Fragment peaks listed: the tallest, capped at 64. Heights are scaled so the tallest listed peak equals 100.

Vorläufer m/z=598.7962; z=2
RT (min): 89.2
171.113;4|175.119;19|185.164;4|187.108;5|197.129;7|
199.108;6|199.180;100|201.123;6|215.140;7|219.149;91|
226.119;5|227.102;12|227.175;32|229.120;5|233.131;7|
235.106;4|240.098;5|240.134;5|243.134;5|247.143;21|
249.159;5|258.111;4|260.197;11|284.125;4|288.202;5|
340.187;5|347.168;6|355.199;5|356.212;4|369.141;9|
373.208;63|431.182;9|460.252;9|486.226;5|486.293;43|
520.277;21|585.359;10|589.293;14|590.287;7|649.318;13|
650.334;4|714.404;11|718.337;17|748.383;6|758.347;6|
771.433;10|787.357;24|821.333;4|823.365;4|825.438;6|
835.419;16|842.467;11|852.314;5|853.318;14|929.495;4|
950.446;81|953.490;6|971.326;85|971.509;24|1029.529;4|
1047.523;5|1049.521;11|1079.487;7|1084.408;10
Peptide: FVDSVEFPEK
Match confidence: 99%
Chemical formula: C56H81N11O18 | Theoretical neutral mass: 1195.5761 Da | Error: +1.5 ppm | Matched intensity: 34% | Organism: Aquifex aeolicus | Neutral mass: 1195.578 Da
Fragment annotation: 219.149 a2, 247.143 b2, 355.199 y3-18, 373.208 y3, 520.277 y4, 590.287 prec-17^2+, 649.318 y5, 748.383 y6, 835.419 y7, 950.446 y8, 1049.521 y9
Probable second peptide in the scan: LLEQEVPEIK, charge 2, m/z 599.34; its peaks: 227.175 b2, 260.197 y2, 486.293 y4, 585.359 y5, 714.404 y6, 842.467 y7, 971.509 y8

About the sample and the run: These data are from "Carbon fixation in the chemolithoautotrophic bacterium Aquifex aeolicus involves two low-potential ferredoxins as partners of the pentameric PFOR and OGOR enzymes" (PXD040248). The biological source of the sample is Aquifex aeolicus. Sample conditions: strain: VF5; material: cells; medium: SME mineral medium with thiosulfate under H2/CO2; time: late exponential phase; extract: total protein extract (5% SDS), S-Trap digestion. Proteolysis: trypsin. Instrument and fragmentation method: Q Exactive, HCD.